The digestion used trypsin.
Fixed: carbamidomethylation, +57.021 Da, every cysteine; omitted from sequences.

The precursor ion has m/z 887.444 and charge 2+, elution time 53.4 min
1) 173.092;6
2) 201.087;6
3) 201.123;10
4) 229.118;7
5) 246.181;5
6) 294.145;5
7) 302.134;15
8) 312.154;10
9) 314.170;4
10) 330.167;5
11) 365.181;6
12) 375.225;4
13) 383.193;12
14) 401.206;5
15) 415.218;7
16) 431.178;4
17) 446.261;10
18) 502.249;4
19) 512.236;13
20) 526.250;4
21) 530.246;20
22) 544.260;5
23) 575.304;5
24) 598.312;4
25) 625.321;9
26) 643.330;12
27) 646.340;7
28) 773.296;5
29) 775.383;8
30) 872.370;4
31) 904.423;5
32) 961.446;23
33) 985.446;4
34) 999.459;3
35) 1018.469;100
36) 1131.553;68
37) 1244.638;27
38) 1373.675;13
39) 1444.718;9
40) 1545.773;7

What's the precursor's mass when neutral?
1772.873 Da, the result of (m/z minus 1.00728) times 2.

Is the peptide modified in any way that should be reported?
No, none.

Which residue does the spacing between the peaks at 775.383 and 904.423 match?
Difference 129.040, in line with glutamate (E) (residue mass 129.043).

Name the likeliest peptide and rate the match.
- EVTAEILGGEEAEAEVK [confident]

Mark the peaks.
246.18,y2 +VK
375.23,y3 +E
446.26,y4 +A
575.30,y5 +E
646.34,y6 +A
775.38,y7 +E
904.42,y8 +E
961.45,y9 +G
1018.47,y10 +G
1131.55,y11 +L
1244.64,y12 +I
1373.68,y13 +E
1444.72,y14 +A
1545.77,y15 +T
229.12,b2 +EV
330.17,b3 +T
401.21,b4 +A
530.25,b5 +E
643.33,b6 +I
312.15,b3-H2O
383.19,b4-H2O
512.24,b5-H2O
625.32,b6-H2O
201.12,a2
502.25,a5
173.09,int TA
201.09,int AE
302.13,int TAE
314.17,int AEI
415.22,int TAEI